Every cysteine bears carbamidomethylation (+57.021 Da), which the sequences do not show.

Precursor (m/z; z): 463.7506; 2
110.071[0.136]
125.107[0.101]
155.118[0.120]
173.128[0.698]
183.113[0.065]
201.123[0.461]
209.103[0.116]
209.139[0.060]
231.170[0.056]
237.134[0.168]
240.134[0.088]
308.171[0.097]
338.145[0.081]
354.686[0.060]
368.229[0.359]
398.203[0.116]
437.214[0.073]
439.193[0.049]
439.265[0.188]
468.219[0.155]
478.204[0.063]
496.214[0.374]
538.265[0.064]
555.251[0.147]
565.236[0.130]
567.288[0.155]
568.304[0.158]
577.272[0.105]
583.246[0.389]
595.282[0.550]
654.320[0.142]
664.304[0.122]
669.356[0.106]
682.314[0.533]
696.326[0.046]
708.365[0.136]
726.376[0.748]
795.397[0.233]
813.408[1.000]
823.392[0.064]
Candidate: LSGTEAHVL (prob. 99%)
Modifications: none; Elemental formula: C40H67N11O14; Theoretical neutral mass: 925.4869 Da; Share of listed intensity explained: 62%; Source protein: Enoyl-CoA hydratase domain-containing protein 2, mitochondrial (ECHDC2, Q86YB7); Neutral mass: 925.487 Da; Order not fixed by the main ion series: none
Assigned peaks: imm(H) = 110.071, a2 = 173.128, b2-18 = 183.113, b2 = 201.123, int. AH = 209.103, int. HV-28 = 209.139, y2 = 231.170, int. HV = 237.134, b3-18 = 240.134, int. AHV = 308.171, int. EAH = 338.145, y7-18^2 = 354.686, y3 = 368.229, b8^2 = 398.203, int. EAHV = 437.214, int. TEAH = 439.193, y4 = 439.265, y5 = 568.304, y6 = 669.356, b7 = 696.326, y7-18 = 708.365, y7 = 726.376, b8 = 795.397, y8 = 813.408

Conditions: Sample: Homo sapiens. Fragmentation used: HCD.